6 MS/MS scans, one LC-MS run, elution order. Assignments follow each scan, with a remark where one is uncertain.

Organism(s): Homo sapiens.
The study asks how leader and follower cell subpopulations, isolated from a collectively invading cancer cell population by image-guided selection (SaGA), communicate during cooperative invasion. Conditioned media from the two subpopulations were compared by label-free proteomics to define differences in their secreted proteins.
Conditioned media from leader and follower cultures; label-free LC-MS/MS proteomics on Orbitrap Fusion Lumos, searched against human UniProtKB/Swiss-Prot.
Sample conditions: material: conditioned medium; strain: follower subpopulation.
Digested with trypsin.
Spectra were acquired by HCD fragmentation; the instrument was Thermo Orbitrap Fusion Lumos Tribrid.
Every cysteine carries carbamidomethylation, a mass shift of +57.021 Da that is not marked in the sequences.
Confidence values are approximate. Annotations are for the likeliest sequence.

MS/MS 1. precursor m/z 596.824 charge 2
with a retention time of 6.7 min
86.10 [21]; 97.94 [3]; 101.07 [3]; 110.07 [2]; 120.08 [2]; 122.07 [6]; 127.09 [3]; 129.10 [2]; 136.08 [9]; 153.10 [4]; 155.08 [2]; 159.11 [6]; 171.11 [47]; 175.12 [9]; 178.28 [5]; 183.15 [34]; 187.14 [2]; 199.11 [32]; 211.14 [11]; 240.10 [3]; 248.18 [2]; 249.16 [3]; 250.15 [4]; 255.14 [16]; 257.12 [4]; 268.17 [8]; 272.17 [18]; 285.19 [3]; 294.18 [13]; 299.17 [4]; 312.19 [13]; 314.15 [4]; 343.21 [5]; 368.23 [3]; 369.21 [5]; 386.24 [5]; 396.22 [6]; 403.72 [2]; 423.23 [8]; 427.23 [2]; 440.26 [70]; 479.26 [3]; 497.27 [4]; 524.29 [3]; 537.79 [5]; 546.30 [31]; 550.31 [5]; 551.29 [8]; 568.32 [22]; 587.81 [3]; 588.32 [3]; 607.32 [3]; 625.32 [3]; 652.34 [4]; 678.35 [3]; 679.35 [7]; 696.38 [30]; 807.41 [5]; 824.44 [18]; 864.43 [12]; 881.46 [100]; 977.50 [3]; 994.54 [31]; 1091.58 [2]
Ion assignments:
Imm-L/I 86.10
Imm-H 110.07
a2 171.11
y1 175.12
PL-CO internal 183.15
b2 199.11
PL internal 211.14
b3-H2O 294.18
b3 312.19
y11-NH3^2 537.79
y11^2 546.30
parent-H2O^2 587.81
parent-H2O^2+i 588.32
y9-NH3 864.43
y9 881.46
y10 994.54
y11 1091.58
Peptide: TPLHAAVAADAR 0.80
Neutral mass: 1191.633 Da

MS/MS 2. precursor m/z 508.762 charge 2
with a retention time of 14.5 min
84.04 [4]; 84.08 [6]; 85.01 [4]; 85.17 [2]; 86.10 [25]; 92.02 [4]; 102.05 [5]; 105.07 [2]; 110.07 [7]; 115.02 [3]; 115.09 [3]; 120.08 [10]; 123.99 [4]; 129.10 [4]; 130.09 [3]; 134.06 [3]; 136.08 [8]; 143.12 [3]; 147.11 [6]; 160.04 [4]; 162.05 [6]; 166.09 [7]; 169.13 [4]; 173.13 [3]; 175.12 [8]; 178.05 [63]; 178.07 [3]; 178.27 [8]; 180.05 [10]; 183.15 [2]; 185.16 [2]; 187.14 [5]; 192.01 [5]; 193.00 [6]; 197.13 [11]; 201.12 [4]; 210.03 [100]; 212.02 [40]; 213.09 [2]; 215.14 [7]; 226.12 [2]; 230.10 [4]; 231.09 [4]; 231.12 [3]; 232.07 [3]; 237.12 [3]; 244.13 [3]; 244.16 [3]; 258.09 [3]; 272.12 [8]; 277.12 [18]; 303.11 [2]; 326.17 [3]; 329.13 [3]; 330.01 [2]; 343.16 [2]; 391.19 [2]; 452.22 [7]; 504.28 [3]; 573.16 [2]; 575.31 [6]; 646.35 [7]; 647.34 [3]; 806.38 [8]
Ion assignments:
Imm-L/I 86.10
y1 175.12
a2 183.15
y4-NH3^2 244.13
y3 391.19
y8^2 452.22
y4 504.28
y5 575.31
y6 646.35
y7 806.38
Peptide: LPCAALTDR 0.90
Theoretical neutral mass: 1015.5121 Da; Intensity explained: 14%; Bonds covered: 7 of 8; Protein's organism: Homo sapiens; Neutral mass: 1015.509 Da

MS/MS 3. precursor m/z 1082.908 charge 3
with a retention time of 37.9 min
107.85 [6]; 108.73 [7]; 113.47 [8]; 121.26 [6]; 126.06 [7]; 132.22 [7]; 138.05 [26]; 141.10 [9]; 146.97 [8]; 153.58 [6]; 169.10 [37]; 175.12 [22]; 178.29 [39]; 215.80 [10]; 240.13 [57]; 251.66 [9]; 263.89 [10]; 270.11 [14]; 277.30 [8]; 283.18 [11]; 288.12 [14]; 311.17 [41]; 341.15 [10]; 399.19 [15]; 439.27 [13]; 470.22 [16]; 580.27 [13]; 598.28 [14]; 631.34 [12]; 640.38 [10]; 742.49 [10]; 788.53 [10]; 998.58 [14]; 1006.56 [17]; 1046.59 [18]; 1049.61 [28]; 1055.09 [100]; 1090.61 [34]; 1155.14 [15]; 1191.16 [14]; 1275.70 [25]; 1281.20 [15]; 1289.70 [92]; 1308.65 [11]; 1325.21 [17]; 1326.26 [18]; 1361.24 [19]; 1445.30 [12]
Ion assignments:
AP-CO internal 141.10
AP internal 169.10
y1 175.12
AAP internal 240.13
b3-H2O 270.11
b3 288.12
AAPA internal 311.17
b4-H2O 341.15
PTAE internal 399.19
y4-NH3 439.27
PTAEA internal 470.22
b7-H2O 580.27
b7 598.28
y6 640.38
y19^2 1006.56
y20-NH3^2 1046.59
y10 1049.61
y20^2 1055.09
y21^2 1090.61
y22^2 1155.14
y12 1275.70
y25-NH3^2 1281.20
y25^2 1289.70
y26^2 1325.21
Peptide: ESAAPAAAPTAEAPPPSVVTRPEPQALPSPAIR 0.90
Theoretical neutral mass: 3245.7044 Da; Intensity explained: 69%; Bonds covered: 11 of 32; Protein's organism: Homo sapiens; Neutral mass: 3245.702 Da

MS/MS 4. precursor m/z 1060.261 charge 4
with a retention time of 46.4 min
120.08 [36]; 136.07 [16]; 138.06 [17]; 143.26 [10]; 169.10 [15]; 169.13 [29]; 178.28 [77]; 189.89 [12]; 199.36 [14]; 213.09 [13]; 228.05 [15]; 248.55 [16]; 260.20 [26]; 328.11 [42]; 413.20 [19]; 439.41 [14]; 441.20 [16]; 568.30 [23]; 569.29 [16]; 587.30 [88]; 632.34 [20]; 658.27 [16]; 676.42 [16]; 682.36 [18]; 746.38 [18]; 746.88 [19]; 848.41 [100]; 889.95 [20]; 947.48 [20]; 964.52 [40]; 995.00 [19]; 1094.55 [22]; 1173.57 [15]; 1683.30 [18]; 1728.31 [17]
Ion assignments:
Imm-F 120.08
PA internal 169.10
DP internal 213.09
y2 260.20
PDD internal 328.11
PDDL internal 441.20
b10^2 568.30
y5-H2O 569.29
y5 587.30
b11^2 632.34
b13^2 746.38
b13^2+i 746.88
y8 848.41
y9 947.48
b8 964.52
b18^2 995.00
y10 1094.55
y23-H2O^2 1173.57
Peptide: HRIELTVDGNQVEAQSPNPASTSADTNDPVFVGGFPDDLK 0.90
Theoretical neutral mass: 4237.0200 Da; Intensity explained: 62%; Bonds covered: 10 of 39; Protein's organism: Homo sapiens; Neutral mass: 4237.015 Da

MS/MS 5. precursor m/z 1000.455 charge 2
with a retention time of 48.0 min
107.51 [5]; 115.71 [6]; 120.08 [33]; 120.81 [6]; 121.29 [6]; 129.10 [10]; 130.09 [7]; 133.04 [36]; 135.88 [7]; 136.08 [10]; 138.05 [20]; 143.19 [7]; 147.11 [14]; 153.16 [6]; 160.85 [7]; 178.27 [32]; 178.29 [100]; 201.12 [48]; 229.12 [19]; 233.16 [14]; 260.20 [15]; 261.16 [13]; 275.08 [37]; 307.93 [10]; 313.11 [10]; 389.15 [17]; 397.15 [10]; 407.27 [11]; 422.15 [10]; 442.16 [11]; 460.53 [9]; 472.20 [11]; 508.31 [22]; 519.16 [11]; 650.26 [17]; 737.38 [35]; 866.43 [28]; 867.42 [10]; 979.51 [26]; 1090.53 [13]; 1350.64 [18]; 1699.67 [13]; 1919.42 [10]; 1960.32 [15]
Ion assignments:
Imm-F 120.08
y1-H2O 129.10
y1-NH3 130.09
Imm-C(cam) 133.04
y1 147.11
a2 201.12
b2 229.12
y2 260.20
FL internal 261.16
CN internal 275.08
b3 389.15
y3 407.27
CNF internal 422.15
LEND internal 472.20
y4 508.31
b5 650.26
y6 737.38
y7 866.43
y8 979.51
y9-NH3 1090.53
y11 1350.64
Peptide: DLCNFNEQLENDTFLK 0.99
Theoretical neutral mass: 1998.8993 Da; Intensity explained: 57%; Bonds covered: 10 of 15; Protein's organism: Homo sapiens; Neutral mass: 1998.895 Da

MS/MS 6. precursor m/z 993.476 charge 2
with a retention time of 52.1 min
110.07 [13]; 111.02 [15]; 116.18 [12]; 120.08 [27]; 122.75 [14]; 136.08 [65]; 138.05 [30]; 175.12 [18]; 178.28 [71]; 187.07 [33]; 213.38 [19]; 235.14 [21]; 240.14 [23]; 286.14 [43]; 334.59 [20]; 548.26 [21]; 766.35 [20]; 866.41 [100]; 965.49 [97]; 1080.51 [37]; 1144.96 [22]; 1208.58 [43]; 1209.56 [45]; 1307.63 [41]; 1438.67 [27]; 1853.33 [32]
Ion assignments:
Imm-F 120.08
Imm-Y 136.08
y1 175.12
b2 187.07
b3 286.14
b5 548.26
y7 866.41
y8 965.49
y9 1080.51
y11 1208.58
y12 1307.63
y13 1438.67
Peptide: EGVYVMVGADVPFSSCLR 0.99
Theoretical neutral mass: 1984.9387 Da; Intensity explained: 61%; Bonds covered: 9 of 17; Protein's organism: Homo sapiens; Neutral mass: 1984.937 Da